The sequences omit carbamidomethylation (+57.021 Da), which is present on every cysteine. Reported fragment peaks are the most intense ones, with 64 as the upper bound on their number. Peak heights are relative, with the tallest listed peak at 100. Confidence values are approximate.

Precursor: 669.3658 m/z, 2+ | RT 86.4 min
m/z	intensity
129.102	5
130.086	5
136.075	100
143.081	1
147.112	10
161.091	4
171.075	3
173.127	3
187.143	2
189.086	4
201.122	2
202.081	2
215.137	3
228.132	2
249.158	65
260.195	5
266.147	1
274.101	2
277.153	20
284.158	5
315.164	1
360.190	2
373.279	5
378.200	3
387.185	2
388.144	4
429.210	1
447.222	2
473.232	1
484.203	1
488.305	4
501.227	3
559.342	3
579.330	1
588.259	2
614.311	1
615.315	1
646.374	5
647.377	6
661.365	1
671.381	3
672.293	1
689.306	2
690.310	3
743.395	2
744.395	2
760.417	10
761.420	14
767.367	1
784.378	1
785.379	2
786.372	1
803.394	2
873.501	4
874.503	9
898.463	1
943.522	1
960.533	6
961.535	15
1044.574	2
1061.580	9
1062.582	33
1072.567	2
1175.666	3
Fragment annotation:
y1 147.112
y2 260.195
y3 373.279
y4 488.305
y5 559.342
y6 646.374
y7 760.417
y8 873.501
y9 960.533
y10 1061.580
b2 277.153
b3 378.200
y1-H2O 129.102
y1-NH3 130.086
y7-NH3 743.395
b3-H2O 360.190
b4-H2O 447.222
a2 249.158
int TS-CO 161.091
int TS-H2O 171.075
int SL-CO 173.127
int LT-CO 187.143
int TS 189.086
int SL 201.122
int NS 202.081
int LT 215.137
int LN 228.132
int SAD 274.101
int SLN 315.164
int SADL 387.185
int NSAD 388.144
immonium Y 136.075
Shortlist: {"YLTSLNSADLLK": "99%"}
Modifications: none | Chemical formula: C60H100N14O20 | Calculated monoisotopic mass: 1336.7238 Da | Error: -5.1 ppm | Cleavages seen: 10 of 11 | Protein: Myosin-4 (Myh4, Q5SX39) | Protein positions: 389-400 | Protein's organism: Mus musculus | Specificity: one end was not made by the enzyme | Residues the ladder does not order: Y1-L2

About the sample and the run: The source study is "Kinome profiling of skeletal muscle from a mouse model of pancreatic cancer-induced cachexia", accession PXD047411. Species sampled: Mus musculus. Sample details: strain: C57BL/6J; material: quadriceps muscle; extract: multiplexed kinase inhibitor bead enrichment. enzyme=trypsin. MS/MS on Q Exactive HF, fragmentation by HCD.